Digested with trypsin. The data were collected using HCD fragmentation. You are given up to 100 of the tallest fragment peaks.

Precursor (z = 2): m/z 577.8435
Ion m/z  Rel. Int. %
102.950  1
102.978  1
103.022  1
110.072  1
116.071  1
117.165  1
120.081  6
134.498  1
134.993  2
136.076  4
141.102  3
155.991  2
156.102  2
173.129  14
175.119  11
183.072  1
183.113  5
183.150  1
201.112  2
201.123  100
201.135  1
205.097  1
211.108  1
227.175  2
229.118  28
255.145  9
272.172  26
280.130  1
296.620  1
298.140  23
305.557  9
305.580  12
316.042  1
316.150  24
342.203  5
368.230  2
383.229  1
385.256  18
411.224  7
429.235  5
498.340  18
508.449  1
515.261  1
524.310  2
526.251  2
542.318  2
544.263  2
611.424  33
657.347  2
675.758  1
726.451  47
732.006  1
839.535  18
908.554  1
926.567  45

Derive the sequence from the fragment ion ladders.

The precursor ion at m/z 577.8435 carries charge 2+, so its neutral mass is 1153.672 Da.

y series read C-terminus first; origin at water plus a proton (19.018):
y1 175.119: +156.101 = R
y2 272.172: +97.053 = P
y3 385.256: +113.084 = L/I
y4 498.340: +113.084 = L/I
y5 611.424: +113.084 = L/I
y6 726.451: +115.027 = D
y7 839.535: +113.084 = L/I
y8 926.567: +87.032 = S
From the end of the y ladder to the whole peptide (MH+): 228.11 = possibly D + L/I, or E + V, or M + P (order not shown)

Series: b; read from: N-terminus; start: a proton (1.007):
b2 229.118: +228.111 = possibly D + L/I, or E + V, or M + P (order not shown)
b3 316.150: +87.032 = S
b4 429.235: +113.085 = L/I
b5 544.263: +115.028 = D
b6 657.347: +113.084 = L/I

Putting the steps together: (228.111 Da)SLDLLLPR. This is not a full sequence. L stands for leucine or isoleucine, which have the same mass.

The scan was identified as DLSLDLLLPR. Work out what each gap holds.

228.111: DL, 228.111 by calculation
Peptide mass: 1153.671 Da (calculated).

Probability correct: 99%
Ion assignments:
| m/z | ion |
|---|---|
| 175.119 | y1 |
| 272.172 | y2 |
| 385.256 | y3 |
| 498.340 | y4 |
| 611.424 | y5 |
| 726.451 | y6 |
| 839.535 | y7 |
| 926.567 | y8 |
| 229.118 | b2 |
| 316.150 | b3 |
| 429.235 | b4 |
| 544.263 | b5 |
| 657.347 | b6 |
| 255.145 | y2-NH3 |
| 368.230 | y3-NH3 |
| 908.554 | y8-H2O |
| 211.108 | b2-H2O |
| 298.140 | b3-H2O |
| 411.224 | b4-H2O |
| 526.251 | b5-H2O |
| 201.123 | a2 |
| 227.175 | int. LL |
| 342.203 | int. LDL |